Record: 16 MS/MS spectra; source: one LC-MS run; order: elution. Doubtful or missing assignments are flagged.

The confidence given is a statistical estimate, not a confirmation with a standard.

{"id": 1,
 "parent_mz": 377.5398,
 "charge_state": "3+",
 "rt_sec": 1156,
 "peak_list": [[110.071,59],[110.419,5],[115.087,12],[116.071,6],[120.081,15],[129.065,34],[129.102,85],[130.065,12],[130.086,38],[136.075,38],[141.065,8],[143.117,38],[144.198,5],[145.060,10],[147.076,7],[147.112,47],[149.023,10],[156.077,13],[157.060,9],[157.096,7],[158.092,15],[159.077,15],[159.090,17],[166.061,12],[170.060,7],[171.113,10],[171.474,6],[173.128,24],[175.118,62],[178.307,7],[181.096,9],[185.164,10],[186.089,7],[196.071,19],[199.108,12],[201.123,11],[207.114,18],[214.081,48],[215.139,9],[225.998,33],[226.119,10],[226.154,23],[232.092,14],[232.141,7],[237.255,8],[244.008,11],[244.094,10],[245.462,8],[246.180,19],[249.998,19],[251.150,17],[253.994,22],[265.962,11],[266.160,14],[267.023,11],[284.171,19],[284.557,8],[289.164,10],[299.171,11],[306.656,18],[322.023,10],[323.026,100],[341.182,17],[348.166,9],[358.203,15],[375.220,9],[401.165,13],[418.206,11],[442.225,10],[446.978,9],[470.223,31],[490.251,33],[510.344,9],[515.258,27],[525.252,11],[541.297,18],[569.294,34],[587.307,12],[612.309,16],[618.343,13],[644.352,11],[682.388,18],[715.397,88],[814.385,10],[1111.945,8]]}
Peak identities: y6 (715.397); y1-H2O (129.102); y1 (147.112); y1-NH3 (130.086); b2 (129.065); y4 (490.251); y2 (246.180); y6 2+ (358.203); y5 (618.343); y3 (375.220)
Suggested sequence: AGSSLPKDEVK
Estimated confidence: firm
Monoisotopic mass: 1129.5979 Da | Backbone bonds with an ion: 7 of 10

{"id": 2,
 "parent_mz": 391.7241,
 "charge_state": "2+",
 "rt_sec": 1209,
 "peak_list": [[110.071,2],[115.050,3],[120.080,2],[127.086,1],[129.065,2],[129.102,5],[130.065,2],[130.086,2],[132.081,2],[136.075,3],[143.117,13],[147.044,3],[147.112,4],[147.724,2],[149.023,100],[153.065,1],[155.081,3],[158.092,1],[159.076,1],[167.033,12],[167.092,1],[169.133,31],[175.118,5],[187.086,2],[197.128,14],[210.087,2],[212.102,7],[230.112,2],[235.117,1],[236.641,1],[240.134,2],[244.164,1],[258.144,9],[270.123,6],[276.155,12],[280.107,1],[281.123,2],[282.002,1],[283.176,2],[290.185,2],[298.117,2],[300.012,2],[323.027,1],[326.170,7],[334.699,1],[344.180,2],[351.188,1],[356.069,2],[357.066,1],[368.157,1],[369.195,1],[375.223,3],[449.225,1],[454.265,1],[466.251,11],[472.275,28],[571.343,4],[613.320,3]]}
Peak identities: b2 (212.102); y1-H2O (129.102); y1 (147.112); y5 (571.343); y1-NH3 (130.086); y2 (244.164); y6 2+ (334.699)
Suggested sequence: NPDVLPK
Estimated confidence: fair
Could also be: NPVDLPK (speculative)

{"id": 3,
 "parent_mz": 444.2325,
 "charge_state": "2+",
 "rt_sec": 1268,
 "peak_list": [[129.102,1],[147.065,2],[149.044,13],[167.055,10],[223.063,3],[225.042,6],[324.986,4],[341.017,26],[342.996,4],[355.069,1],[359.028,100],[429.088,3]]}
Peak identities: a2 (129.102)
Suggested sequence: VGDIEAQR
Estimated confidence: tentative

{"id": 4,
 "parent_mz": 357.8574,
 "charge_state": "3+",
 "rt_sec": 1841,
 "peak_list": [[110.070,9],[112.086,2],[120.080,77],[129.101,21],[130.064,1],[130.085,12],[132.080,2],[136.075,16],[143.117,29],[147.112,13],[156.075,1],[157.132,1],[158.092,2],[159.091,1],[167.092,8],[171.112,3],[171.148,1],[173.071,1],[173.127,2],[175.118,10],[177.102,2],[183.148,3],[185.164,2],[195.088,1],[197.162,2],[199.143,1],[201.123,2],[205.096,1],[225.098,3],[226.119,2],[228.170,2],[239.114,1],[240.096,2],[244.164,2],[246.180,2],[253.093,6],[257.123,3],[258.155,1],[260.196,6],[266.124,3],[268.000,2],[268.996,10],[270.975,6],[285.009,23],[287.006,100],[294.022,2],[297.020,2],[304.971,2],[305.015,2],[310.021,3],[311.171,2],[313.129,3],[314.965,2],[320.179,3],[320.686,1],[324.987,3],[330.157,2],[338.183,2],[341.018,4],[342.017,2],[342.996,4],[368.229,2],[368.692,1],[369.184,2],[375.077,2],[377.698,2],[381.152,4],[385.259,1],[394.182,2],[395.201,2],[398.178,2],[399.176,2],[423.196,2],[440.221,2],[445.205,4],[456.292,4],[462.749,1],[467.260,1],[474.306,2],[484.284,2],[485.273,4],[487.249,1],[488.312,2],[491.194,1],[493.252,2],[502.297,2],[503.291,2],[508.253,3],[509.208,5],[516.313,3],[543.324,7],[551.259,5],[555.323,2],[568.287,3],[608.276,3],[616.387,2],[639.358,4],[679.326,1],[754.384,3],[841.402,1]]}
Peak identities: immonium F (120.080); y1-H2O (129.101); y1 (147.112); y1-NH3 (130.085); immonium H (110.070); internal DHQQ (509.208); internal DHQ (381.152); y5 (639.358); y4-NH3 (485.273); y6 (754.384); y5 2+ (320.179); a2 (177.102); y6 2+ (377.698); internal HQQ (394.182); y6-NH3 2+ (369.184); y4 (502.297); y2 (246.180); internal GIDH (423.196); y4-H2O (484.284); internal HQQV (493.252); y2-H2O (228.170); y6-H2O 2+ (368.692); b2 (205.096); y8 2+ (462.749)
Suggested sequence: FGIDHQQVK
Estimated confidence: firm
Monoisotopic mass: 1070.5509 Da | Backbone bonds with an ion: 7 of 8

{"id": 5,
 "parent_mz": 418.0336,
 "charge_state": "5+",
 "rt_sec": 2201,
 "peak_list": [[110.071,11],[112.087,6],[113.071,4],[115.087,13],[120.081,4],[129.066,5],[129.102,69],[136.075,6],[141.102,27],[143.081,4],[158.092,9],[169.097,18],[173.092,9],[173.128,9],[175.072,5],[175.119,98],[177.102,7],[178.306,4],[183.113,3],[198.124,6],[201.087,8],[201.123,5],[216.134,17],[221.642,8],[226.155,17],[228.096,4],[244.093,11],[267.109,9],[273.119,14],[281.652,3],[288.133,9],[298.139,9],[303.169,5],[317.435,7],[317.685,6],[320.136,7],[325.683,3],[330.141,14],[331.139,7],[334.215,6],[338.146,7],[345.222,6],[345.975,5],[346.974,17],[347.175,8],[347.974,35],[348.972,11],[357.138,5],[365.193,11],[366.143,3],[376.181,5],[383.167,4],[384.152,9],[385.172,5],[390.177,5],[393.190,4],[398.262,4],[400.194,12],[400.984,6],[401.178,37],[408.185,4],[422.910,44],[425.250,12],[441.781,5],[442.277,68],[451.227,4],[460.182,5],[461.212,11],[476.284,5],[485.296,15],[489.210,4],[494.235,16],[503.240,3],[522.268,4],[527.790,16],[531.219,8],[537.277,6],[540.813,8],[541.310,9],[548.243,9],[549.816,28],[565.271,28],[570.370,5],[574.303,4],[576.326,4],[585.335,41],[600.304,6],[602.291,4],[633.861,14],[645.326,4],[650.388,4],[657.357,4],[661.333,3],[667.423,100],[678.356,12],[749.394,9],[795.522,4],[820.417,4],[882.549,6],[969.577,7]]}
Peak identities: y6 (667.423); y1 (175.119); y4 (442.277); y12 3+ (422.910); y11 2+ (585.335); y10 2+ (549.816); b5 (565.271); internal AP-CO (141.102); internal AP (169.097); internal SK (216.134); internal KP (226.155); b4 (494.235); y9 2+ (485.296); y12 2+ (633.861); internal AA-CO (115.087); b6 (678.356); y4-NH3 (425.250); immonium H (110.071); b3 (365.193); y10-H2O 2+ 13C (541.310); y1-NH3 (158.092); internal HE (267.109); internal EA-CO (173.092); b7 (749.394); b5-NH3 (548.243); internal PAE (298.139); y10-H2O 2+ (540.813); y4 2+ (221.642); internal EA (201.087); internal HEA-H2O (320.136); internal HEA (338.146); y9 (969.577); y8 (882.549); internal SK-H2O (198.124); y3 (345.222); y6 2+ (334.215); a5 (537.277); immonium R-NH3 (112.087); y8 2+ (441.781); internal PAES (385.172); internal SS (175.072); y5 (570.370); y7 2+ (398.262); y11-H2O 2+ (576.326); y7 (795.522); internal LHEA (451.227); internal AA (143.081); b6-NH3 (661.333)
Suggested sequence: NLHEALAAPAESSKPKPGIR
Estimated confidence: firm
Monoisotopic mass: 2085.1331 Da | Backbone bonds with an ion: 16 of 19

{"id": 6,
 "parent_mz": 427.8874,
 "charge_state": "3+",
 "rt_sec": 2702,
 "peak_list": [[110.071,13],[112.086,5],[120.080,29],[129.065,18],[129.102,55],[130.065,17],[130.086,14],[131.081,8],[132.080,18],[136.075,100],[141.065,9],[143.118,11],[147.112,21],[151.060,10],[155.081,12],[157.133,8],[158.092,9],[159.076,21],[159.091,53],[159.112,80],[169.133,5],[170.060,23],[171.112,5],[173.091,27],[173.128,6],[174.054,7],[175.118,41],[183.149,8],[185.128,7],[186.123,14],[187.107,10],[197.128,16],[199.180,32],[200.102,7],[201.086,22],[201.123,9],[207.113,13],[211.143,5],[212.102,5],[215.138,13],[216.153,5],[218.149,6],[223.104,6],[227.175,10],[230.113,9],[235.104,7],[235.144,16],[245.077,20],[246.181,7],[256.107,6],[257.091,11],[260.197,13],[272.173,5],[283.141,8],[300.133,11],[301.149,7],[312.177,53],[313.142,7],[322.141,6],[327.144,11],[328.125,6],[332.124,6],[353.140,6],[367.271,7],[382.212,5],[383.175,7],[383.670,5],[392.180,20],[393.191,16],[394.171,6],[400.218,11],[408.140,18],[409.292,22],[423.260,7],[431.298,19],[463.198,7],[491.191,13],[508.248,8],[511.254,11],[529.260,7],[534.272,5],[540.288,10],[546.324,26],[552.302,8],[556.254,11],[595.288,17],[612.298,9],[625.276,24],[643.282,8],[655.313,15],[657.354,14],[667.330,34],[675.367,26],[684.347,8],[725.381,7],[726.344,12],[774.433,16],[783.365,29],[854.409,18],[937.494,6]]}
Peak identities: immonium Y (136.075); y1-H2O (129.102); immonium W (159.091); y5 (546.324); y6 (675.367); y1 (147.112); internal YVE (392.180); y4 (431.298); y7 (774.433); y6-H2O (657.354); y1-NH3 (130.086); b3-H2O (327.144); internal DGKV (400.218); y2 (246.181); internal DGK (301.149); b2-H2O (256.107); internal SAY (322.141); y8 (937.494); y4 2+ (216.153)
Suggested sequence: WSAYVEDGKVK
Estimated confidence: firm
Monoisotopic mass: 1280.6401 Da | Backbone bonds with an ion: 7 of 10

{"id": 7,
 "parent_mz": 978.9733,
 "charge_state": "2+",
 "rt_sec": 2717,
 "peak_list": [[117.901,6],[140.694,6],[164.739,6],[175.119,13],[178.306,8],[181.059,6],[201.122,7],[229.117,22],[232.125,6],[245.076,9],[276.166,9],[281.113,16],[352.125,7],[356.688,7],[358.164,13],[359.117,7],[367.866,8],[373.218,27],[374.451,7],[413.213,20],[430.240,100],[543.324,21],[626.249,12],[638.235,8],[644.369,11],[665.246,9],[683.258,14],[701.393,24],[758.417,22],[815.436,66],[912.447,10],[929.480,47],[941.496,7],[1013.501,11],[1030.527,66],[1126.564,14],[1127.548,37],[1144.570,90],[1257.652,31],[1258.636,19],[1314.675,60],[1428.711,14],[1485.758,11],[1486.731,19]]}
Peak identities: y4 (430.240); y12 (1144.570); y9 (815.436); y11 (1030.527); y14 (1314.675); y10 (929.480); y12-NH3 (1127.548); y13 (1257.652); y3 (373.218); y7 (701.393); y8 (758.417); b2 (229.117); y5 (543.324); y4-NH3 (413.213); y15 (1428.711); y12-H2O (1126.564); b7-NH3 (683.258); y1 (175.119); b3 (358.164); y11-NH3 (1013.501); y6 (644.369); y10-NH3 (912.447); internal DE (245.076); y2 (276.166); a2 (201.122); internal DEN (359.117)
Suggested sequence: LDENGNGLNTNGGGTIGPTR
Estimated confidence: firm
Monoisotopic mass: 1955.9297 Da | Backbone bonds with an ion: 17 of 19

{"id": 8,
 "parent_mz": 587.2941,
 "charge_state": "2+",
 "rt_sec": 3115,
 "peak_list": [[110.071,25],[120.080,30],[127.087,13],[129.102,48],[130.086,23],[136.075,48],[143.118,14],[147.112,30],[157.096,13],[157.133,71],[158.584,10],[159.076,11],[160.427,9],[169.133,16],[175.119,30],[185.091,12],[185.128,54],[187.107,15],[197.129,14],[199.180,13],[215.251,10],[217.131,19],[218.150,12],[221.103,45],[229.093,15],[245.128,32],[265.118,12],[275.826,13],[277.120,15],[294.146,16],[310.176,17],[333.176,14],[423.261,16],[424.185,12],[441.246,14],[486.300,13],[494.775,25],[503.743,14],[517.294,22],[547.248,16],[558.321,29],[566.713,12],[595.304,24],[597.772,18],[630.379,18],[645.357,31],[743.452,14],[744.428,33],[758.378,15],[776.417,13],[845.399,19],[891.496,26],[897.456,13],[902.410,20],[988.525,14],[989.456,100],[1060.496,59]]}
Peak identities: y9 (989.456); a2 (157.133); y10 (1060.496); b2 (185.128); immonium Y (136.075); y1-H2O (129.102); y1 (147.112); y5 (595.304); y1-NH3 (130.086); y8 (902.410); y7 (845.399); y2 (310.176); y3 (423.261); y6 (758.378)
Suggested sequence: IASGSYGDLYK
Estimated confidence: firm
Monoisotopic mass: 1172.5714 Da | Backbone bonds with an ion: 9 of 10

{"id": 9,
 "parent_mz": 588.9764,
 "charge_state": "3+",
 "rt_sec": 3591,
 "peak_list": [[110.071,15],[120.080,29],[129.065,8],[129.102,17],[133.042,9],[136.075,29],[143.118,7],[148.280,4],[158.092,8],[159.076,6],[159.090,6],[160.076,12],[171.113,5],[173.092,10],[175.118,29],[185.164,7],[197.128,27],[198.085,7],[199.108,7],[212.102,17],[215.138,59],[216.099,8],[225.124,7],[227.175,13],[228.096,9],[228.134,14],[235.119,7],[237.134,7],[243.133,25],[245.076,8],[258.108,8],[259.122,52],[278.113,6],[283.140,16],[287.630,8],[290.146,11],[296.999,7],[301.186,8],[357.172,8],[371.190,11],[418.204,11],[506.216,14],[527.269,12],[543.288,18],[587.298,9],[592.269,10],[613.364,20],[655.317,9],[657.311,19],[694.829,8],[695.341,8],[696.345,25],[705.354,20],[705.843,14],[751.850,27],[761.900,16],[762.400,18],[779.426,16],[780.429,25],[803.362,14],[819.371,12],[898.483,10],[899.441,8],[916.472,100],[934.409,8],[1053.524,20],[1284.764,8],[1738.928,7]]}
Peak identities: y8 (916.472); a2 (215.138); y1 (175.118); b2 (243.133); y12-H2O 2+ (696.345); y9 (1053.524); y12 2+ (705.354); y13 2+ 13C (762.400); y13 2+ (761.900); immonium H (110.071); y4 (506.216); y9 2+ (527.269); y2 (290.146); internal IEQ (371.190); y1-NH3 (158.092); y8-NH3 (899.441); b2-H2O (225.124)
Suggested sequence: EIIEQVHPTLVSEDR
Estimated confidence: firm
Monoisotopic mass: 1763.9054 Da | Backbone bonds with an ion: 7 of 14

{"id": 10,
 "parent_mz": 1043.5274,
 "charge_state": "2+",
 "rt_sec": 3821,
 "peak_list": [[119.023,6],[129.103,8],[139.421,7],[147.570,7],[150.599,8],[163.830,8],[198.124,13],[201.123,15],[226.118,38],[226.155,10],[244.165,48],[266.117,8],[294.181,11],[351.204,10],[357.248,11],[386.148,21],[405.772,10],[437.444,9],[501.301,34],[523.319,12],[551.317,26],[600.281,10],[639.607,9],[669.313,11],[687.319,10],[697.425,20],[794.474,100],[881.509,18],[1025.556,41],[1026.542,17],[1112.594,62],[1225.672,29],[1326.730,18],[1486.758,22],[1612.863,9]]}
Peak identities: y8 (794.474); y12 (1112.594); y2 (244.165); y11 (1025.556); internal PQ (226.118); y5 (501.301); y13 (1225.672); internal PPVGSL (551.317); y15 (1486.758); internal PQC[+57.0215] (386.148); y7 (697.425); y9 (881.509); y14 (1326.730); b2 (201.123); internal PQ-CO (198.124); internal PPV (294.181); y3 (357.248); internal PPVG (351.204); internal PQC[+57.0215]TL (600.281); y2-H2O (226.155); y1-H2O (129.103)
Suggested sequence: LSSSPQC[+57.0215]TLSGSSPPVGSLPK
Estimated confidence: firm
Monoisotopic mass: 2085.0412 Da | Backbone bonds with an ion: 12 of 20

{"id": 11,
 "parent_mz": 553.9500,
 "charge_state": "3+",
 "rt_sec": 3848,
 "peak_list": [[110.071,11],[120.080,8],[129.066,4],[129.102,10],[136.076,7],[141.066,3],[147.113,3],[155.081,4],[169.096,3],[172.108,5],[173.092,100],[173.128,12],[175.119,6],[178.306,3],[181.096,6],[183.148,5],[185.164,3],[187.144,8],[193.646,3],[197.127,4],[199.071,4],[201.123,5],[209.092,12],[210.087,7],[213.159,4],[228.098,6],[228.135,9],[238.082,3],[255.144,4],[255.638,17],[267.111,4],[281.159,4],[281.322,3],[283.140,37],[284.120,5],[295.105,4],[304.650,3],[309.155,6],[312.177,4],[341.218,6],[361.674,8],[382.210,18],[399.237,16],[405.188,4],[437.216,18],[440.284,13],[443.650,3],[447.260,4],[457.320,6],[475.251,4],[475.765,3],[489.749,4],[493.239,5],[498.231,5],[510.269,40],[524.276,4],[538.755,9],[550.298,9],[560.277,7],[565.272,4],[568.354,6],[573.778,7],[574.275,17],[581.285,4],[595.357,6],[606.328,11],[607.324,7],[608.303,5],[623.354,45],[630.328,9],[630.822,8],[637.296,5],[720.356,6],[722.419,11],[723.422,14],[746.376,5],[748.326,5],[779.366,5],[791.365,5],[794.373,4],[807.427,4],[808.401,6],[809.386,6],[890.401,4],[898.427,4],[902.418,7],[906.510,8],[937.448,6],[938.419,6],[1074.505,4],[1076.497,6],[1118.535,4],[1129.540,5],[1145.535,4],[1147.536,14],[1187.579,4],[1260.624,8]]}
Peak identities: y5 (623.354); y4 (510.269); b4-H2O (382.210); y4 2+ (255.638); y9 2+ (574.275); y9 (1147.536); y5-NH3 (606.328); immonium H (110.071); y1-H2O (129.102); y10 2+ (630.822); y10 (1260.624); y4-NH3 (493.239); y9-H2O (1129.540); y5 2+ (312.177); y9-H2O 2+ (565.272); y1 (147.113)
Suggested sequence: KVDGIEEHELHEPK
Estimated confidence: good
Monoisotopic mass: 1658.8264 Da | Backbone bonds with an ion: 5 of 13

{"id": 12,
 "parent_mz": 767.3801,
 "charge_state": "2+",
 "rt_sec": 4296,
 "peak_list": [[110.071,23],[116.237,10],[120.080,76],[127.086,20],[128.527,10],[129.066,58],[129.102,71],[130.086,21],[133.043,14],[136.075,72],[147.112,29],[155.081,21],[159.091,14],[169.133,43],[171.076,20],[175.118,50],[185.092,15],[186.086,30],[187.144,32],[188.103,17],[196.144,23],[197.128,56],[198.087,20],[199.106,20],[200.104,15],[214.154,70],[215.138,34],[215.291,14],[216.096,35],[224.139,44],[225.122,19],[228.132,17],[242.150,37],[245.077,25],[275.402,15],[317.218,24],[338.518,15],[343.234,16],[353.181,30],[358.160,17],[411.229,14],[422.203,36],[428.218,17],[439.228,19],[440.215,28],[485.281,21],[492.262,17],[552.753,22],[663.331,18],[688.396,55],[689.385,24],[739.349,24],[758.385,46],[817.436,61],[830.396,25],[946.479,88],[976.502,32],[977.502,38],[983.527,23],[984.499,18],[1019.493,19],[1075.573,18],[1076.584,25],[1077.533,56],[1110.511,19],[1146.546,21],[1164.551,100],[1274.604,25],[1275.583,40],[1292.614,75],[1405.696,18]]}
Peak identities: y10 (1164.551); y8 (946.479); y11 (1292.614); a2 (214.154); y7 (817.436); y6 (688.396); y1 (175.118); b2-H2O (224.139); y11-NH3 (1275.583); b2 (242.150); b3-NH3 (353.181); b4-NH3 (440.215); y11-H2O (1274.604); y10-H2O (1146.546); b4-H2O (439.228); b2-NH3 (225.122); y12 (1405.696)
Suggested sequence: QLQSMEESAEILR
Estimated confidence: firm
Monoisotopic mass: 1532.7505 Da | Backbone bonds with an ion: 7 of 12

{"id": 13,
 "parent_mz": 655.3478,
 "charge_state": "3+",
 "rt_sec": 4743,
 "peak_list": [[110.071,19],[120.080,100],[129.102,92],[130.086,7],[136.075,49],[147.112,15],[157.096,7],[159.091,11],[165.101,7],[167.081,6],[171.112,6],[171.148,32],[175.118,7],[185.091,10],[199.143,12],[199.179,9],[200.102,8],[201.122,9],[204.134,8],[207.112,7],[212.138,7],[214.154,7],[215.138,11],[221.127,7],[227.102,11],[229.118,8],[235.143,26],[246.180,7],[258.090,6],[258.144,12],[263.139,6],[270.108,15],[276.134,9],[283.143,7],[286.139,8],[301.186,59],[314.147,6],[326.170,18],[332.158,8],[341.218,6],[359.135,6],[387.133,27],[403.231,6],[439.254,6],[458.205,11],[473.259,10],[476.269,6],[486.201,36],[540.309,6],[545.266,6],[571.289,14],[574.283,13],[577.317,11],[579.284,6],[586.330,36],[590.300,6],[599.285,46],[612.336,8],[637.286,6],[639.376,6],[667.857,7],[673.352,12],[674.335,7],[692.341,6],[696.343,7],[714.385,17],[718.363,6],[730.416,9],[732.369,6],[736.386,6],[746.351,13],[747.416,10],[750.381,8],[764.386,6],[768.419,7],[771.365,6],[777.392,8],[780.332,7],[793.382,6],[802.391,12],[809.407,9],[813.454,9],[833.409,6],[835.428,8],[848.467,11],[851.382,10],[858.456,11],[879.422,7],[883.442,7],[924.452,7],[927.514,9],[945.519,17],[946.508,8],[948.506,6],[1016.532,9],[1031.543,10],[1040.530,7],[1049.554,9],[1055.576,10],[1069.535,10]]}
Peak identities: y1-H2O (129.102); y3 (301.186); a2 (171.148); immonium H (110.071); y1 (147.112); y6 (574.283); b2 (199.143); y7 (673.352); y8 (802.391); b10-H2O (1031.543); b10 (1049.554); y10 (1016.532); y2 (204.134); b8 (835.428); y1-NH3 (130.086); y17 2+ (883.442); b9 (948.506); b7 (764.386)
Suggested sequence: VVDIAEHALTIEVTGDPGK
Estimated confidence: firm
Monoisotopic mass: 1963.0262 Da | Backbone bonds with an ion: 11 of 18

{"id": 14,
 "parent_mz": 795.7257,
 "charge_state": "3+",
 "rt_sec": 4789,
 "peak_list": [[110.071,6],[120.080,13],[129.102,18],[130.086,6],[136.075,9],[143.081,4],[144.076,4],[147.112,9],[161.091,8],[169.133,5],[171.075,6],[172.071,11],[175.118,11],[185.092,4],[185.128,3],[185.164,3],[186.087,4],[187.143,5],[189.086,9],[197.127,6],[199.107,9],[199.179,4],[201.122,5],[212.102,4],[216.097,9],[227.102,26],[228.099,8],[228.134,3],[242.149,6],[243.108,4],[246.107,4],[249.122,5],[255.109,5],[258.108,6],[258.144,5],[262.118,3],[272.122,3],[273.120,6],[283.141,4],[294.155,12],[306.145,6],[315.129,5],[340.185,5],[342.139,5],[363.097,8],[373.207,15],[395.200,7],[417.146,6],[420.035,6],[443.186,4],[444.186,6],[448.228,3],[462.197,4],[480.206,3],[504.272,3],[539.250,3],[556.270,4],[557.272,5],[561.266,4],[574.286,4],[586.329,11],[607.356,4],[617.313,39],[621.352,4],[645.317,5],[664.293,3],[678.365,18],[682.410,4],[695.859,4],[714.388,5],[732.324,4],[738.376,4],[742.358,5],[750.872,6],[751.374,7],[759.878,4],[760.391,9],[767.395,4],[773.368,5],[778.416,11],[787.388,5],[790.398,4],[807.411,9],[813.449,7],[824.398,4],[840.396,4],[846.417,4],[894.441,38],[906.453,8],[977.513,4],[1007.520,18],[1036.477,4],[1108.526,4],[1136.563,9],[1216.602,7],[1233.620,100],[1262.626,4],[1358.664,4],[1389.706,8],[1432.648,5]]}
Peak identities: y11 (1233.620); y11 2+ (617.313); y8 (894.441); internal PE (227.102); y9 (1007.520); y6 (678.365); immonium F (120.080); y1 (175.118); internal PE-CO (199.107); b2 (189.086); y10 (1136.563); y7 (807.411); y14-NH3 2+ (760.391); internal SQ (216.097); y17 2+ (906.453); a2 (161.091); y13 (1389.706); b3-H2O (228.099); y7-H2O 2+ (395.200); y11-NH3 (1216.602); internal VP (197.127); internal GSQ (273.120); internal QL (242.149); internal TFG (306.145); b2-H2O (171.075); internal PEI (340.185); internal LS (201.122); b4-H2O (315.129); internal GSQ-H2O (255.109); internal VP-CO (169.133); internal TF (249.122); b6-H2O (556.270); b6 (574.286); y7-NH3 (790.398); b5-H2O (443.186); y14-H2O 2+ (759.878); y5 (621.352); b3 (246.107); b11-NH3 (1036.477); internal FN (262.118); y9 2+ (504.272)
Suggested sequence: TSGSQLSSTFGVPEISEGGFNKR
Estimated confidence: firm
Monoisotopic mass: 2384.1608 Da | Backbone bonds with an ion: 12 of 22

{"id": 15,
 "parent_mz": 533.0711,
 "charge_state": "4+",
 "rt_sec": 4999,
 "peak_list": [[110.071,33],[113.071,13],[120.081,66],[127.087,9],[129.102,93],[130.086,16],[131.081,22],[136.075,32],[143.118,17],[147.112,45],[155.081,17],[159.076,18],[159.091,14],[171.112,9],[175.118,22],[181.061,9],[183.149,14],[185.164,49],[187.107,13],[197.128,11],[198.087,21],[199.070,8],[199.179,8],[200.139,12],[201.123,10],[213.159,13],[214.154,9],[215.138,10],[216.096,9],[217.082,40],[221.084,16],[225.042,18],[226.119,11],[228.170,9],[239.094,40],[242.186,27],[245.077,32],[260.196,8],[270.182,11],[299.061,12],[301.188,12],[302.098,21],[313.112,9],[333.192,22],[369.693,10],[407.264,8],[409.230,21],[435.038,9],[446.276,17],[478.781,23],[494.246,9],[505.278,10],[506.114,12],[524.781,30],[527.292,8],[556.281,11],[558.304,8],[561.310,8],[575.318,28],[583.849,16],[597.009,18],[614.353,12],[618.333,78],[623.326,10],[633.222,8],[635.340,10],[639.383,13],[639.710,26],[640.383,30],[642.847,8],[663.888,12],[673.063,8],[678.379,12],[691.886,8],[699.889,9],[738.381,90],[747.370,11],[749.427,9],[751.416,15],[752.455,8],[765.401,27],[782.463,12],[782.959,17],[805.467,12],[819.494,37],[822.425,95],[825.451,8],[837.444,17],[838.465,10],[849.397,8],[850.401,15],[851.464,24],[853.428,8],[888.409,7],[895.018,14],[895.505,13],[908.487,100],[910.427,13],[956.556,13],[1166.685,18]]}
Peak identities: y1-H2O (129.102); immonium F (120.081); a2 (185.164); y1 (147.112); y7 (819.494); immonium H (110.071); y2-H2O (242.186); y16 3+ (639.710); y8 2+ (478.781); y10 (1166.685); y15 3+ (597.009); y13 2+ 13C (782.959); y1-NH3 (130.086); y10 2+ (583.849); y15 2+ (895.018); b2 (213.159); y8 (956.556); b14 2+ (805.467); y13 2+ (782.463); internal PQHFL (623.326); y2 (260.196); y3 (407.264)
Suggested sequence: IVKPQHFLPIHGELLFLK
Estimated confidence: firm
Monoisotopic mass: 2128.2561 Da | Backbone bonds with an ion: 10 of 17
Further peaks fit a co-eluting peptide: DEGFGSLWR, charge 2, m/z 533.75; its peaks: y1 (175.118); b2 (245.077); b3 (302.098); y4 (561.310); y5 (618.333); y6 (765.401); y7 (822.425)

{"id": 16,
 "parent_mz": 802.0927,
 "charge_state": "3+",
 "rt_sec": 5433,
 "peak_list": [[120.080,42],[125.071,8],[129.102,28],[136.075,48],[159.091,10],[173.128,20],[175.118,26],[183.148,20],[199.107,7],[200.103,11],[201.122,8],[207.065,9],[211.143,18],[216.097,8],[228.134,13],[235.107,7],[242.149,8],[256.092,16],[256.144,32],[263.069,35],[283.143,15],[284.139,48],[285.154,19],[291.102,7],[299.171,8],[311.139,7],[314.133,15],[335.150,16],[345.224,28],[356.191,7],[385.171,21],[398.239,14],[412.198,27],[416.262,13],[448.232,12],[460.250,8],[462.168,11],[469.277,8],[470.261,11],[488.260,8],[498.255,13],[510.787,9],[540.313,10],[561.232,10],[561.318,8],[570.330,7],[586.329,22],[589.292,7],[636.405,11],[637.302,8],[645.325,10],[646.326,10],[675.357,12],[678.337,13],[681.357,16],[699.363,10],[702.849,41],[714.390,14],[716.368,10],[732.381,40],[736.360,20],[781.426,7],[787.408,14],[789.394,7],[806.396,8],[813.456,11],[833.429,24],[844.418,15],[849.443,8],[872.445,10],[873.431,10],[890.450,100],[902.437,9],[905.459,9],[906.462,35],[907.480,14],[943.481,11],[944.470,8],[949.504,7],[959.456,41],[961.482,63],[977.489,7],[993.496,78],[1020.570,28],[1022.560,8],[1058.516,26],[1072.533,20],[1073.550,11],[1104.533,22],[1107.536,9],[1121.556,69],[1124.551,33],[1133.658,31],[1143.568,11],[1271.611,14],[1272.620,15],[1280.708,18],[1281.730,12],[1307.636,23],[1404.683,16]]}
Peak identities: y8 (890.450); y9 (961.482); immonium Y (136.075); immonium F (120.080); y6 (732.381); y10 (1124.551); b11 (1133.658); b10 (1020.570); y1 (175.118); y7 (833.429); internal PTDA (385.171); internal GNL (285.154); b12 (1280.708); y2 (335.150); internal PTD (314.133); y11 13C (1272.620); y11 (1271.611); internal GNLL (398.239); internal PTDAI (498.255); y3 (448.232); y5 (675.357); b6 (636.405); y9-H2O (943.481); y8-NH3 (873.431); y8-H2O (872.445); internal PTDAIF (645.325); y10-NH3 (1107.536); b10 2+ (510.787); y9-NH3 (944.470); y4 (561.318); internal GTG (216.097); b2-NH3 (199.107)
Suggested sequence: KSPLPIPTDAIFYAGTGNLLC[+57.0215]R
Estimated confidence: firm
Monoisotopic mass: 2403.2621 Da | Backbone bonds with an ion: 13 of 21
Further peaks fit a co-eluting peptide: SLPWQSGLFEDGLR, charge 2, m/z 802.91; its peaks: b2 (201.122); y3 (345.224); y4 (460.250); y5 (589.292); y6 (736.360); y7 (849.443); y8 (906.462); y9 (993.496); y10 (1121.556); y11 (1307.636); y12 (1404.683)

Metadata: Sample organism: Arabidopsis thaliana. The study asks how blue light intensity reaches the Arabidopsis circadian clock, showing that CRY2 binds the clock protein PRR9 and limits its phosphorylation. Immunoprecipitation-mass spectrometry of PRR9-GFP from blue-light-exposed transgenic seedlings, in biological replicates, was used to map in vivo PRR9 phosphorylation sites. The proteins underwent trypsin digestion. Spectra from Orbitrap Fusion Lumos, fragmentation method HCD.